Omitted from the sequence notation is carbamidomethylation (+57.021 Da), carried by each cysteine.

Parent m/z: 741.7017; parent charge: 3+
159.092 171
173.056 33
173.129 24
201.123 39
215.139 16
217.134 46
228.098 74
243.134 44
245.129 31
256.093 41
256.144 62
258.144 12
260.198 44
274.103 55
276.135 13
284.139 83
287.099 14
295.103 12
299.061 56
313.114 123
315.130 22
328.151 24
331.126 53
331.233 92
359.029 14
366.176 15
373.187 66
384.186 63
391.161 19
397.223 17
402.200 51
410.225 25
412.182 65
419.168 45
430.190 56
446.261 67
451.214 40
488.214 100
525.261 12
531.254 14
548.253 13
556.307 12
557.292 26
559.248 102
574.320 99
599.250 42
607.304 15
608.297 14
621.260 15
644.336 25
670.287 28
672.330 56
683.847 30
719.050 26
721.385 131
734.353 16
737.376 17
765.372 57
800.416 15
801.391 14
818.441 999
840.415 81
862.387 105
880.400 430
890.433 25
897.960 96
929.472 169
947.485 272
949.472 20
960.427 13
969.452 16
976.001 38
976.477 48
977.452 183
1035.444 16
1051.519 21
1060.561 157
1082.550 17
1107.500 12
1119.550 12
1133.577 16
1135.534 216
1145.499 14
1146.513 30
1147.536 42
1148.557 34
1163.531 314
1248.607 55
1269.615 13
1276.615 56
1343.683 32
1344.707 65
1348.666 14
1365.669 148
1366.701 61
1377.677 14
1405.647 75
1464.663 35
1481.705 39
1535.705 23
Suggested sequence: DGTGVLSIDPWLEPFQDALK and a sodium ion in place of a proton (+21.982 Da), position not fixed by the fragments - very likely
From protein: 1,4-alpha-glucan-branching enzyme (SMACR_04163, A0A8S8ZS78)
Location: 27-46
Organism: Sordaria macrospora
Precursor neutral mass: 2222.083 Da
Peak identities: imm. W at 159.09, b2 at 173.06, LS-28 internal at 173.13, LS internal at 201.12, LE-28 internal at 215.14, PF-28 internal at 217.13, LE internal at 243.13, PF internal at 245.13, b3-18 at 256.09, PW-28 internal at 256.14, TGV internal at 258.14, y2 at 260.20, b3 at 274.10, FQ internal at 276.14, PW internal at 284.14, b4-18 at 313.11, QDA internal at 315.13, b4 at 331.13, y3 at 331.23, PFQ internal at 373.19, FQD internal at 391.16, PWL internal at 397.22, a5 at 402.20, b5-18 at 412.18, b5 at 430.19, y4 at 446.26, LSID(+21.98) internal at 451.21, PFQD internal at 488.21, b6-18 at 525.26, y5-18 at 556.31, y5-17 at 557.29, PFQDA internal at 559.25, y5 at 574.32, PFQDAL internal at 672.33, y6 at 721.39, y7-18 at 800.42, y7 at 818.44, b9-18 at 862.39, b9 at 880.40, y8-18 at 929.47, y8 at 947.49, b10 at 977.45, y9 at 1060.56, a11 at 1135.53, b11 at 1163.53, b12 at 1276.62, y11 at 1343.68, b13 at 1405.65

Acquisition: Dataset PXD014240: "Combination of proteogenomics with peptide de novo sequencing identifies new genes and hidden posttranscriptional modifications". The sample was prepared from Sordaria macrospora. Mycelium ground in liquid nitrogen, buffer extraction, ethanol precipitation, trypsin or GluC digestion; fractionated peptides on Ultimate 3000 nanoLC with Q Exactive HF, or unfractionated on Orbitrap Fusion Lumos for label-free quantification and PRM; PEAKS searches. Protease: trypsin.